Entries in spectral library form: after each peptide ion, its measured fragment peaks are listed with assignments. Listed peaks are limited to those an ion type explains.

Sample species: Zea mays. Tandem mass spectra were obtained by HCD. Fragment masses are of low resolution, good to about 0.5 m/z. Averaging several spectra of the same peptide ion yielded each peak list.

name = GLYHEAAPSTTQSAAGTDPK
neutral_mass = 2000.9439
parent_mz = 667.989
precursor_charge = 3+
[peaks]
136.11 (17) <imm. Y>, 147.09 (20) <y1>, 226.18 (14) <y2-H2O>, 244.17 (100) <y2>, 420.32 (9) <b8^2>, 471.32 (11) <b4>, 505.33 (8) <b10-H2O^2>, 517.34 (14) <y5>
572.37 (10) <a5>, 588.33 (24) <y6>, 600.34 (23) <b5>, 601.51 (7) <b5 isotope>, 659.38 (24) <y7>, 671.41 (24) <b6>, 714.43 (11) <a7>, 742.40 (80) <b7>
746.41 (41) <y8>, 747.42 (14) <y8 isotope>, 874.51 (10) <y9>, 926.53 (9) <b9>, 975.49 (9) <y10>, 1009.54 (9) <b10-H2O>, 1027.55 (8) <b10>
Conf.: 99%

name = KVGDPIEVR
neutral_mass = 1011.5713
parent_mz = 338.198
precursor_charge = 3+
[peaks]
157.16 (5) <y1-H2O>, 175.18 (92) <y1>, 210.22 (8) <b2-H2O>, 211.16 (10) <b2-NH3>, 257.16 (31) <a3 or y2-NH3>, 258.98 (9) <y4^2>, 267.22 (8) <b3-H2O>, 274.23 (86) <y2>
285.24 (53) <b3>, 382.29 (17) <b4-H2O>, 400.29 (64) <b4>, 401.25 (9) <b4 isotope>, 403.30 (100) <y3>, 404.28 (15) <y3 isotope>, 497.34 (14) <b5>, 516.38 (10) <y4>
Conf.: 99%

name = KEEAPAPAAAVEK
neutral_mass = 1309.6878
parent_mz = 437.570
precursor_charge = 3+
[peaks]
369.25 (11) <b3-H2O>, 375.30 (16) <y3>, 440.30 (19) <b4-H2O>, 446.34 (17) <y4>, 458.30 (100) <b4>, 459.30 (14) <b4 isotope>, 517.37 (37) <y5>, 555.41 (6) <b5>
588.44 (48) <y6>, 589.41 (11) <y6 isotope>, 608.38 (6) <b6-H2O>, 685.48 (44) <y7>, 756.54 (3) <y8>
Conf.: 99%

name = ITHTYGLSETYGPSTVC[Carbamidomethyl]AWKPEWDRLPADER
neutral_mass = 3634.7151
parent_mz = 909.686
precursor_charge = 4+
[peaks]
136.13 (29) <imm. Y>, 175.01 (15) <y1>, 304.16 (100) <y2>, 352.18 (10) <b3>, 453.23 (16) <b4>, 579.44 (10) <y9^2>, 616.40 (11) <b5>, 643.82 (16) <y10^2 or y15^3>
673.37 (15) <b6>, 692.63 (26) <y11^2>, 710.97 (12) <b13^2>, 756.61 (18) <y12^2>, 771.84 (25) <y19^3>, 786.40 (24) <b7>, 791.02 (42) <y20^3>, 849.73 (31) <y13^2>
856.62 (29) <y7>, 873.47 (15) <b8>, 885.13 (33) <y14^2>, 965.26 (85) <y15^2>, 984.41 (15) <b9-H2O>, 1002.52 (10) <b9>, 1005.64 (15) <y16-H2O^2>, 1014.74 (35) <y16^2>
1065.28 (25) <y17^2>, 1085.61 (14) <b10-H2O>, 1103.58 (12) <b10>, 1108.95 (23) <y18^2>, 1157.33 (68) <y19^2 or y9>, 1185.85 (62) <y20^2>, 1317.96 (10) <y22^2>, 1323.65 (13) <b12>
Conf.: 99%